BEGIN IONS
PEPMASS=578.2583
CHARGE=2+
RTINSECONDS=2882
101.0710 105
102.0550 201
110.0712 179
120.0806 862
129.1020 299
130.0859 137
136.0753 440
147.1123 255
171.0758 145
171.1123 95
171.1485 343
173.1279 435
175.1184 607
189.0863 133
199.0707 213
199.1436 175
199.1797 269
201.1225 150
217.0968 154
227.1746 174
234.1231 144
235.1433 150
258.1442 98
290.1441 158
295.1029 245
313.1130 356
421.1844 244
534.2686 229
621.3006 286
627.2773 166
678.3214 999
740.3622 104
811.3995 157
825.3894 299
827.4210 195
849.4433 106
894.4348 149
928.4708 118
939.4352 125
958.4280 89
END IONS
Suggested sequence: ESNFGSLMDR
Assignment confidence: firm, 99%
Modified residues: none
Chemical formula: C47H74N14O18S
Monoisotopic mass: 1154.5026 Da
Precursor error: -0.5 ppm
Explained intensity: 55%
Backbone bonds with an ion: 8 of 9
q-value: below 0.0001
Order not fixed by the main ion series: E1-S2
Matched peaks:
102.06 → a1
120.08 → imm(F)
173.13 → int(SL-CO)
175.12 → y1
189.09 → a2
199.07 → b2-H2O
201.12 → int(SL)
258.14 → int(GSL)
290.14 → y2
313.11 → b3-H2O
421.18 → y3
534.27 → y4
621.30 → y5
678.32 → y6
825.39 → y7
939.44 → y8

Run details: This sample is of Drosophila melanogaster origin. Protease: trypsin. Mass spectrometer: Q Exactive. Fragmentation method: HCD.